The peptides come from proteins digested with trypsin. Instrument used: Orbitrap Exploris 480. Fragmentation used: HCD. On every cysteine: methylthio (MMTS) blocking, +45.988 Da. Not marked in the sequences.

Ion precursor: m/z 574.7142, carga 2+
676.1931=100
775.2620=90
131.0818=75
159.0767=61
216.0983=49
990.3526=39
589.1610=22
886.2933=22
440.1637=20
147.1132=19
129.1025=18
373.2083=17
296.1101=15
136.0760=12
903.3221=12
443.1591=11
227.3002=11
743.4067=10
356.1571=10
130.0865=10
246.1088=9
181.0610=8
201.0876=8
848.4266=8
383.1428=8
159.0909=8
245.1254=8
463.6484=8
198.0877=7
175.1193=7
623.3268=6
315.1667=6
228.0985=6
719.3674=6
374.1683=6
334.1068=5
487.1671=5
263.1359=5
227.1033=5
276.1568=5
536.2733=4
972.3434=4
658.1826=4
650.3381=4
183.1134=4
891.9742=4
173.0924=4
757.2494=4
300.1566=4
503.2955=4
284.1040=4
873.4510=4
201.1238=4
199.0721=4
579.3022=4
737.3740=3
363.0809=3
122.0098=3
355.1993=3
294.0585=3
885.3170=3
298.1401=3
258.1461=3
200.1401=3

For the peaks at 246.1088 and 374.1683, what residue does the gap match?
The difference is 128.0595, which corresponds to glutamine (Q), residue mass 128.0586.

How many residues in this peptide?
Number of residues: 11.

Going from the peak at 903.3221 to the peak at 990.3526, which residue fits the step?
A residue mass of 87.0320, that of serine (S), matches the observed gap of 87.0305.

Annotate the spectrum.
* 147.1132 = y1
* 296.1101 = y2
* 383.1428 = y3
* 440.1637 = y4
* 589.1610 = y5
* 676.1931 = y6
* 775.2620 = y7
* 903.3221 = y8
* 990.3526 = y9
* 159.0767 = b2
* 246.1088 = b3
* 374.1683 = b4
* 129.1025 = y1-H2O
* 130.0865 = y1-NH3
* 658.1826 = y6-H2O
* 757.2494 = y7-H2O
* 885.3170 = y8-H2O
* 886.2933 = y8-NH3
* 443.1591 = y8-H2O++
* 972.3434 = y9-H2O
* 487.1671 = y9-NH3++
* 228.0985 = b3-H2O
* 356.1571 = b4-H2O
* 131.0818 = a2
* 198.0877 = int SQ-H2O
* 216.0983 = int SQ
* 294.0585 = int SCG
* 315.1667 = int SQV

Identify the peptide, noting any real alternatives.
SASQVSCGSCK - very high

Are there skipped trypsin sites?
No missed cleavages.